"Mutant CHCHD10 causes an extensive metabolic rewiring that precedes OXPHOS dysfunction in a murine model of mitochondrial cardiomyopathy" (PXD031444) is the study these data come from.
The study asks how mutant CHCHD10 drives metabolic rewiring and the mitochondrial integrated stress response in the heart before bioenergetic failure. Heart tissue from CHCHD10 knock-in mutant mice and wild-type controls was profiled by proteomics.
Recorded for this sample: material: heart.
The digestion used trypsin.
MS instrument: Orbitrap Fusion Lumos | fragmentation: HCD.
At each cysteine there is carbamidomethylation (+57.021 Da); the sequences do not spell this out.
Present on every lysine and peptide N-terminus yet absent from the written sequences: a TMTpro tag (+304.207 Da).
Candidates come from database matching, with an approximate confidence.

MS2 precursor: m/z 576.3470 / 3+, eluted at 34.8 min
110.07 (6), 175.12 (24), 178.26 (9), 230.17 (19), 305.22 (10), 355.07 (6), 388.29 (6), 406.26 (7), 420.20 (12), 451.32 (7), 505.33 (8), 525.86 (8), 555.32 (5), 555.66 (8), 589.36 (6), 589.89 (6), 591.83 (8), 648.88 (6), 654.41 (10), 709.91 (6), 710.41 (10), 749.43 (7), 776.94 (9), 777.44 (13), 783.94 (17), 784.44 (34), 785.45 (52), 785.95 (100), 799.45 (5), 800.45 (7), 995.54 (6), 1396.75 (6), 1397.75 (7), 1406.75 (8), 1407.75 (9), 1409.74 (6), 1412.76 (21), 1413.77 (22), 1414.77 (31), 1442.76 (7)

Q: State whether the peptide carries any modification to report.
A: The answer is no.

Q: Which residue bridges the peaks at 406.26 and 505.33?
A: The step is 99.07; valine (V) has residue mass 99.07 and matches it.

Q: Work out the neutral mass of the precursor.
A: 1726.019 Da, where the mass equals 3 times (m/z − 1.00728).

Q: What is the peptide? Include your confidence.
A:
#1 TVLKQEMNR | 90%

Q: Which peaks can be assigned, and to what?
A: y1 = 175.12; y3 = 420.20; b1 = 406.26; b2 = 505.33; b4++ = 525.86; b5++ = 589.89; b6++ = 654.41; whole tag = 305.22